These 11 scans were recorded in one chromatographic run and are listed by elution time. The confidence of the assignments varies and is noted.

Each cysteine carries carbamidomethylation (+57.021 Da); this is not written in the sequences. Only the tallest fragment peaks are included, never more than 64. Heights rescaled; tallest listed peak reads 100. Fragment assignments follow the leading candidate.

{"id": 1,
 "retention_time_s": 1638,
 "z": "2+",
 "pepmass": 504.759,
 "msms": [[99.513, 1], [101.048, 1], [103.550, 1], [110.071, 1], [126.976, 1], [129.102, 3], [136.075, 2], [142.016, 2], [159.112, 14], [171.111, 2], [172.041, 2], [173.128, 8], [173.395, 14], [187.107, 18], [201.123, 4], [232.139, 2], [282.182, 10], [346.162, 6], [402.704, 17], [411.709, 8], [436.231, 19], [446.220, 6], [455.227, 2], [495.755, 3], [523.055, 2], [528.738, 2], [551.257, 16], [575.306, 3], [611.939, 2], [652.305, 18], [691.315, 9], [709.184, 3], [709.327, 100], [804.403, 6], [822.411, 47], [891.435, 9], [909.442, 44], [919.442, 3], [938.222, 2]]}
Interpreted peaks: {"232.139": "y2", "436.231": "y4", "551.257": "y5", "652.305": "y6", "709.327": "y7", "822.411": "y8", "411.709": "y8^2+", "909.442": "y9", "455.227": "y9^2+", "187.107": "b2", "691.315": "y7-18", "346.162": "y7-18^2+", "804.403": "y8-18", "402.704": "y8-18^2+", "891.435": "y9-18", "446.220": "y9-18^2+", "282.182": "b3-18", "159.112": "a2", "495.755": "p-18^2+", "171.111": "LG internal", "173.128": "SL-28 internal", "201.123": "SL internal"}
Best candidate: VSLGTDGFGR
Certainty: very high, 99%
Formula: C43H69N13O15; Intensity explained: 89%; Source protein: Pyruvate dehydrogenase E1 component (aceE, A0A0D8FY29); Taxon: Ferrimicrobium acidiphilum; Peptide ends: one end was not made by the enzyme

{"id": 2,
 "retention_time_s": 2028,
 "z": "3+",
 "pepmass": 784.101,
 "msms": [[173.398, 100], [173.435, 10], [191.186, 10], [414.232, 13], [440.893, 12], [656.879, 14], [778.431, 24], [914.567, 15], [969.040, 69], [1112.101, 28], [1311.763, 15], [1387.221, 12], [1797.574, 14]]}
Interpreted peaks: {"914.567": "y8", "1311.763": "y12", "969.040": "y18^2+", "414.232": "b4", "778.431": "p-17^3+"}
Best candidate: KDVAPSEVVNPGDKIEALVLQ(+0.98)K
Certainty: low, 55%
Other contenders: other [low, 45%]

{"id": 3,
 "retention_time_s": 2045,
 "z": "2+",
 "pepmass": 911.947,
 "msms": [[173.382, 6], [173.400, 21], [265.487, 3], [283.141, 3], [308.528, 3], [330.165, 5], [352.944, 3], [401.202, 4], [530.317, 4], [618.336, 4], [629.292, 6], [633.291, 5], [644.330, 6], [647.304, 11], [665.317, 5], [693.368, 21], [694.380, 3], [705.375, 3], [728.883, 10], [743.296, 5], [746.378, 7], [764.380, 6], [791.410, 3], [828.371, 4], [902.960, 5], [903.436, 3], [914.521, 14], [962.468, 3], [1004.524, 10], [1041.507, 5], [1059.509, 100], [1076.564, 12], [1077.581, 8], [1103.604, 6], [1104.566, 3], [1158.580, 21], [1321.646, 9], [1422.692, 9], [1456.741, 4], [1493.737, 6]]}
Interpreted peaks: {"644.330": "y6", "962.468": "y9", "1059.509": "y10", "1158.580": "y11", "1321.646": "y12", "1422.692": "y13", "1493.737": "y14", "330.165": "b3", "401.202": "b4", "665.317": "b6", "764.380": "b7", "1041.507": "y10-18", "647.304": "b6-18", "746.378": "b7-18", "903.436": "p-17^2+"}
Best candidate: SQ(+0.98)IATYVPGNFPDN(+0.98)VAK
Certainty: high, 85%
Other contenders: other [very low, 15%]
Formula: C82H123N19O28; Intensity explained: 54%; Source protein: Bacterial extracellular solute-binding protein (FEAC_02050, A0A0D8FX36); Taxon: Ferrimicrobium acidiphilum

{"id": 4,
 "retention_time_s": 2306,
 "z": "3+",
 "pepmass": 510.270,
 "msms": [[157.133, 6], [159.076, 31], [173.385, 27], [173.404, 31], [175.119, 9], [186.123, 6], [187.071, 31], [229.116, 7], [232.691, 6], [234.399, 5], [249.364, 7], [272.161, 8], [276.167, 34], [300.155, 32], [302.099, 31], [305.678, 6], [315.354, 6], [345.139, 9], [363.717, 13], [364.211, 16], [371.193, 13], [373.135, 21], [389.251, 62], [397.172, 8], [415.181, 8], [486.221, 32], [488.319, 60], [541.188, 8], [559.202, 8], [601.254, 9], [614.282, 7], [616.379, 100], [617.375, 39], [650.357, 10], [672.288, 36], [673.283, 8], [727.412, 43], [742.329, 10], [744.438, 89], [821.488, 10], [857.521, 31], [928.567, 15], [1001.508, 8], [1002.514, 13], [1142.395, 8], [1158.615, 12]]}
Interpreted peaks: {"175.119": "y1", "276.167": "y2", "389.251": "y3", "488.319": "y4", "616.379": "y5", "744.438": "y6", "857.521": "y7", "928.567": "y8", "1158.615": "y10", "187.071": "b2", "300.155": "b3", "371.193": "b4", "486.221": "b5", "601.254": "b6", "672.288": "b7", "186.123": "y3-18^2+", "727.412": "y6-17", "363.717": "y6-18^2+", "364.211": "y6-17^2+", "159.076": "a2", "272.161": "a3", "302.099": "ADN(+0.98) internal", "373.135": "ADN(+0.98)A internal", "415.181": "IADN(+0.98) internal"}
Best candidate: DAIADN(+0.98)ALQQVLTR
Certainty: very high, 98%
Formula: C64H109N19O24; Intensity explained: 75%; Source protein: Isocitrate dehydrogenase [NADP] (icd2, A0A0D8FUQ2); Taxon: Ferrimicrobium acidiphilum

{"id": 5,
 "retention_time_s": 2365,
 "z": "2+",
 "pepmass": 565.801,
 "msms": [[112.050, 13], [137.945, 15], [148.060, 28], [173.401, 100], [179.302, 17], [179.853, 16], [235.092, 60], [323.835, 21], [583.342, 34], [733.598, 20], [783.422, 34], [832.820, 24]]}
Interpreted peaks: {"148.060": "y1", "235.092": "y2", "583.342": "b6", "783.422": "b8"}
Best candidate: IAEGLVEALSE
Certainty: high, 90%
Formula: C49H83N11O19; Intensity explained: 41%; Source protein: Ribonuclease G (rng, A0A0D8FY37); Taxon: Ferrimicrobium acidiphilum; Peptide ends: one end was not made by the enzyme

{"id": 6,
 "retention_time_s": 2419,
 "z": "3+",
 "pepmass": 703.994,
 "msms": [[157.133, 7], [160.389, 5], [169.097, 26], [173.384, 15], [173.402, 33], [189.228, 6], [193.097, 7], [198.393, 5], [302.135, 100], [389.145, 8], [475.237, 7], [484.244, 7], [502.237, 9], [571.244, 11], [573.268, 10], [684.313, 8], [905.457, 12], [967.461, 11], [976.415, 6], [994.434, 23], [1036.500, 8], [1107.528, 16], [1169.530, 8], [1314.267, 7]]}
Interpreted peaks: {"302.135": "y3", "502.237": "b5", "573.268": "b6", "994.434": "b11", "1107.528": "b12", "484.244": "y5-18", "976.415": "b11-18", "157.133": "a2", "169.097": "PA internal"}
Best candidate: AIMDAASGGYGLIDGTDTVPAD
Certainty: low, 60%
Other contenders: other [low, 40%]

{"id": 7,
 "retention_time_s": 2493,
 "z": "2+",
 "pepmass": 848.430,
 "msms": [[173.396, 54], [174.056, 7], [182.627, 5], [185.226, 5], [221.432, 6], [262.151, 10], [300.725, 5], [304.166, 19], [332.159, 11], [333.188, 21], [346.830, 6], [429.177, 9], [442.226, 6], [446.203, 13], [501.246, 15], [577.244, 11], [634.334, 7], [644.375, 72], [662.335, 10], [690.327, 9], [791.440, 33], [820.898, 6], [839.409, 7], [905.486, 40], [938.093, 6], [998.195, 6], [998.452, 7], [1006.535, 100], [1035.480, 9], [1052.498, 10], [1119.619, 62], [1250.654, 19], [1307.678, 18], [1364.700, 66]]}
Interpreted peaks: {"262.151": "y2", "333.188": "y3", "644.375": "y6", "791.440": "y7", "905.486": "y8", "1006.535": "y9", "1119.619": "y10", "1250.654": "y11", "1307.678": "y12", "1364.700": "y13", "332.159": "b2", "446.203": "b4", "577.244": "b5", "690.327": "b6", "1052.498": "b9", "304.166": "a2", "662.335": "a6"}
Best candidate: W(+31.99)LGGMLTNFPTIASR
Certainty: high, 90%
Formula: C76H118N20O22S; Intensity explained: 76%; Source protein: Small ribosomal subunit protein uS2 (rpsB, A0A0D8FWS9); Taxon: Ferrimicrobium acidiphilum

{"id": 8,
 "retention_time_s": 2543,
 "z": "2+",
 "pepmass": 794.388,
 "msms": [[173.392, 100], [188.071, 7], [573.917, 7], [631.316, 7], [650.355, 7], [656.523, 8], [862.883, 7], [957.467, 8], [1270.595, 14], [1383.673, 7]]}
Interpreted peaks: {"631.316": "y5", "650.355": "b6", "957.467": "b9", "1270.595": "b12", "1383.673": "b13"}
Best candidate: VPPENLYGSPSEIW
Certainty: high, 90%
Formula: C74H106N16O23; Intensity explained: 25%; Source protein: Putative lipoprotein YerB (yerB, A0A0D8FX20); Taxon: Ferrimicrobium acidiphilum; Peptide ends: one end was not made by the enzyme

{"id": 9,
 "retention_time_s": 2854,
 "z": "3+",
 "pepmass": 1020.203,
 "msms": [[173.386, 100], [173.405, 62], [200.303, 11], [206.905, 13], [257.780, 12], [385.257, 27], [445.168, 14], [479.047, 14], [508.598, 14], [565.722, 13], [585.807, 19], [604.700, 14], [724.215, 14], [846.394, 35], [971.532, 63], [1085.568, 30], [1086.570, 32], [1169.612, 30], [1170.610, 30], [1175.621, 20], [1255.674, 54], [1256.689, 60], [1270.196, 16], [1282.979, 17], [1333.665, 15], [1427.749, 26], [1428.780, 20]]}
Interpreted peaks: {"385.257": "y3", "971.532": "y9", "1085.568": "y10", "1255.674": "y12", "1427.749": "y14", "846.394": "b7", "1169.612": "b10", "1086.570": "y10 isotope", "1170.610": "b10 isotope"}
Best candidate: HNFATFQPLLYQVATAGLNPGDVAFPIR selected as M+1
Certainty: high, 90%
Formula: C143H213N37O38; Intensity explained: 42%; Source protein: NADH:ubiquinone reductase (non-electrogenic) (FEAC_06080, A0A0D8FW41); Taxon: Ferrimicrobium acidiphilum

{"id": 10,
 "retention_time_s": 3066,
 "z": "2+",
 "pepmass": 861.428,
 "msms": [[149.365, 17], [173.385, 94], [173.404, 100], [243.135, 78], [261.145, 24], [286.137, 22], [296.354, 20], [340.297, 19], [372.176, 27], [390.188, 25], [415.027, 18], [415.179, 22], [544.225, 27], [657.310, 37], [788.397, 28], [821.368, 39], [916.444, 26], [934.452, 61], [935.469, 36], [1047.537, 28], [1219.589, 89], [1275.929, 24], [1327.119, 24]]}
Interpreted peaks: {"261.145": "y2", "390.188": "y3", "788.397": "y7", "821.368": "b7", "934.452": "b8", "1047.537": "b9", "1219.589": "b11", "243.135": "y2-18", "372.176": "y3-18", "657.310": "y6-18", "916.444": "b8-18"}
Best candidate: ITQYADELLDGLEEL
Certainty: high, 90%
Formula: C76H120N16O29; Intensity explained: 52%; Source protein: Leucine--tRNA ligase (leuS, A0A0D8FV22); Taxon: Ferrimicrobium acidiphilum; Peptide ends: one end was not made by the enzyme

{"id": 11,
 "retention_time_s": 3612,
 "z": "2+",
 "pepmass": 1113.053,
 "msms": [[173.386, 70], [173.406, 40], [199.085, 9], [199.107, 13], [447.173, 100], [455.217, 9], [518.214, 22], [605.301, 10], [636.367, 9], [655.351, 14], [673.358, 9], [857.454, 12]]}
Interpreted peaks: {"447.173": "y4", "518.214": "y5", "673.358": "b8", "655.351": "b8-18", "199.107": "PT internal"}
Best candidate: SLSAAATAIAAFVGFTEVAPTDD
Certainty: low, 60%
Other contenders: other [low, 40%]

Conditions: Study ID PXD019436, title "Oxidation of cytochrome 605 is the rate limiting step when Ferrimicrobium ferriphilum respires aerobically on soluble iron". Organism of origin: Ferrimicrobium acidiphilum DSM 19497. The study asks which respiratory proteins let the acidophilic actinobacterium Ferrimicrobium acidiphilum oxidise extracellular ferrous iron, combining in situ absorbance kinetics on intact cells with genomic and proteomic analysis. For the proteome, a single cell pellet was digested and fractionated offline into 12 fractions, each analysed by LC-MS/MS. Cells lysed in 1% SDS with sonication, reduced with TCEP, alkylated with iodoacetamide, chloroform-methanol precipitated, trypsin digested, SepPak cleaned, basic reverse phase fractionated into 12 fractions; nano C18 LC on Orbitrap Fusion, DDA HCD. Digest: trypsin. Peptides were fragmented with HCD and the spectra were recorded on Orbitrap Fusion.